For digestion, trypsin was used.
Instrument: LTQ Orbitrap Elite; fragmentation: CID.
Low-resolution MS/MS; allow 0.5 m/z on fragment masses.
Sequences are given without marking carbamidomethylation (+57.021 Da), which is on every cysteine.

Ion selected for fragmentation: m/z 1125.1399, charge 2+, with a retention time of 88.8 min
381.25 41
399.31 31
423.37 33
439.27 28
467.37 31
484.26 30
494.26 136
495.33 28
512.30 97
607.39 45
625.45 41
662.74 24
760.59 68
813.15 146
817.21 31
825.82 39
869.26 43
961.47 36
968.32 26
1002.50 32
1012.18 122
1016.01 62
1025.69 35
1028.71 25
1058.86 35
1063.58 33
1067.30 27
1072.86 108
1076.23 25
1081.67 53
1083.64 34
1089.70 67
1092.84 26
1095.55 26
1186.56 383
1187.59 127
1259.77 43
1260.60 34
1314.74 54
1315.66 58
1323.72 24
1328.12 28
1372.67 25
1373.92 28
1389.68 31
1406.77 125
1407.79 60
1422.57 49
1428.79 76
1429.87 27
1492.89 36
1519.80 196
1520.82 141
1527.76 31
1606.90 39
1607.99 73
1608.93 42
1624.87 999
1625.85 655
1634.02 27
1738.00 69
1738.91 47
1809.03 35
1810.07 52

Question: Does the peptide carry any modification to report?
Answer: No.

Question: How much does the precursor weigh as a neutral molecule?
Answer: 2248.265 Da, which is the difference m/z − 1.00728 multiplied by 2.

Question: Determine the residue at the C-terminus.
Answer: Serine (S)

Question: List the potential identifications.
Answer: LITLAIPVNKPGRFESFFLS
Estimated probability: 99%
Also possible: none close

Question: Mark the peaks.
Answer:
- b4-H2O, 423.37
- b5-H2O, 494.26
- b5, 512.30
- b6-H2O, 607.39
- b6, 625.45
- y14²⁺, 813.15
- y18²⁺, 1012.18
- b19²⁺, 1072.86
- y9, 1089.70
- y10, 1186.56
- y10 M+1, 1187.59
- y11, 1314.74
- b13, 1373.92
- y12, 1428.79
- y12 M+1, 1429.87
- y13, 1527.76
- y14-H2O, 1606.90
- y14, 1624.87
- y14 M+1, 1625.85
- y15, 1738.00
- y15 M+1, 1738.91
- y16, 1809.03